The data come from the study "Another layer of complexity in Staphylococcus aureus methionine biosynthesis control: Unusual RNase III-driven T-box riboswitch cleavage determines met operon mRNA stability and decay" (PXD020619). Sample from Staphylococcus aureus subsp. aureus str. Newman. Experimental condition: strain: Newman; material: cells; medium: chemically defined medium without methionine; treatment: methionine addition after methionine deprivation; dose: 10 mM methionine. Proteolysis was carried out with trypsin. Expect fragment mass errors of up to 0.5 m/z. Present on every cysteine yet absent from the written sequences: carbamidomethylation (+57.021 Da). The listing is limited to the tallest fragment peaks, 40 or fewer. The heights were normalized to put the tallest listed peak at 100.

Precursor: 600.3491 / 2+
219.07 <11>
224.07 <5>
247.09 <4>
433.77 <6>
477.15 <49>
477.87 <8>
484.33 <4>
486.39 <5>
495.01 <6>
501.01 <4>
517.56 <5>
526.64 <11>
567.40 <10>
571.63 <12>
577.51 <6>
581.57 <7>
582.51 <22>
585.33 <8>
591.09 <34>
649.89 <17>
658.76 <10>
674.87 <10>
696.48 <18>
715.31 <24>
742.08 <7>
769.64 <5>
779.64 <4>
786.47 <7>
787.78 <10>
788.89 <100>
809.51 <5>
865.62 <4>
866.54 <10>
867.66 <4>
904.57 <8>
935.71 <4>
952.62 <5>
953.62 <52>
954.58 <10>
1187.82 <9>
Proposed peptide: FVSGLEFVK[Label:13C(6)15N(2)]R[Label:13C(6)15N(4)]
Certainty: 99%
Runners-up: none close
Elemental formula: C44[13C]12H88N8[15N]6O14; Share of listed intensity explained: 41%; Bond coverage: 5 of 9; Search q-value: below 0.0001; Species: Staphylococcus aureus; Precursor neutral mass: 1198.684 Da; Order taken from the database: F1-V2, F7-R10
Fragment matches:
219.07 <11> [a2]
224.07 <5> [none]
247.09 <4> [b2]
433.77 <6> [y7++]
477.15 <49> [y8++]
477.87 <8> [none]
484.33 <4> [none]
486.39 <5> [b5-H2O]
495.01 <6> [none]
501.01 <4> [none]
517.56 <5> [none]
526.64 <11> [none]
567.40 <10> [y4]
571.63 <12> [none]
577.51 <6> [none]
581.57 <7> [none]
582.51 <22> [none]
585.33 <8> [none]
591.09 <34> [precursor-H2O++]
649.89 <17> [none]
658.76 <10> [none]
674.87 <10> [none]
696.48 <18> [y5]
715.31 <24> [none]
742.08 <7> [none]
769.64 <5> [none]
779.64 <4> [none]
786.47 <7> [none]
787.78 <10> [none]
788.89 <100> [none]
809.51 <5> [y6]
865.62 <4> [none]
866.54 <10> [y7]
867.66 <4> [y7 iso1]
904.57 <8> [none]
935.71 <4> [y8-H2O]
952.62 <5> [none]
953.62 <52> [y8]
954.58 <10> [y8 iso1]
1187.82 <9> [none]